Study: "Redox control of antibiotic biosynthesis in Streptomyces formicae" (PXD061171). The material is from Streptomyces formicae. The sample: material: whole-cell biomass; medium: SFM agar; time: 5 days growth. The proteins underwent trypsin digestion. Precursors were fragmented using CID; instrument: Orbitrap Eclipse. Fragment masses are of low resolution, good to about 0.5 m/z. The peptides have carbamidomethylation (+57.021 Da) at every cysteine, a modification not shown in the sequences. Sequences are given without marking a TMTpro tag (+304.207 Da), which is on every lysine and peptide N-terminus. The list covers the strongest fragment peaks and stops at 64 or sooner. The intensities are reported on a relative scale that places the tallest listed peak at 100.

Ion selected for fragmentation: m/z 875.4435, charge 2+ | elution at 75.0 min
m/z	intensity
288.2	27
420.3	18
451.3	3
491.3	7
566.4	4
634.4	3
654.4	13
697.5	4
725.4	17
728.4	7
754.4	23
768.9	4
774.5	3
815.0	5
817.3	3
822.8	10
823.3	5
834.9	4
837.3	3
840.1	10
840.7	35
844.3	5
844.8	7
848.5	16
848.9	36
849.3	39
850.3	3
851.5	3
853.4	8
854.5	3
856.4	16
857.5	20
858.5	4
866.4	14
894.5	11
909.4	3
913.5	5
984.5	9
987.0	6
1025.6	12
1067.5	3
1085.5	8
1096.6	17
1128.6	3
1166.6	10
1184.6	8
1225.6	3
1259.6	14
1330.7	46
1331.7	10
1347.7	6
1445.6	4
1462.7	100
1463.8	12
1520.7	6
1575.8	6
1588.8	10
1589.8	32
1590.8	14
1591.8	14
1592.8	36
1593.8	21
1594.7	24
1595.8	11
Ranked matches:
1. DAYAMGATVYDLR - very strong
Chemical formula: C71[13C]7H121N17[15N]2O24S
Theoretical neutral mass: 1748.8728 Da
Precursor error: -0.2 ppm
Bond coverage: 12 of 12
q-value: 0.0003
Observed mass: 1748.872 Da
Labelled peaks: [(288.2, "y2+"), (420.3, "b1+"), (491.3, "b2+"), (566.4, "y4+"), (654.4, "b3+"), (697.5, "a4+"), (725.4, "b4+"), (856.4, "b5+"), (866.4, "parent-H2O++"), (894.5, "y8+"), (913.5, "b6+"), (984.5, "b7+"), (1025.6, "y9+"), (1067.5, "b8-H2O+"), (1085.5, "b8+"), (1096.6, "y10+"), (1166.6, "b9-H2O+"), (1184.6, "b9+"), (1259.6, "y11+"), (1330.7, "y12+"), (1331.7, "y12+ isotope"), (1347.7, "b10+"), (1462.7, "b11+"), (1463.8, "b11+ isotope"), (1575.8, "b12+")]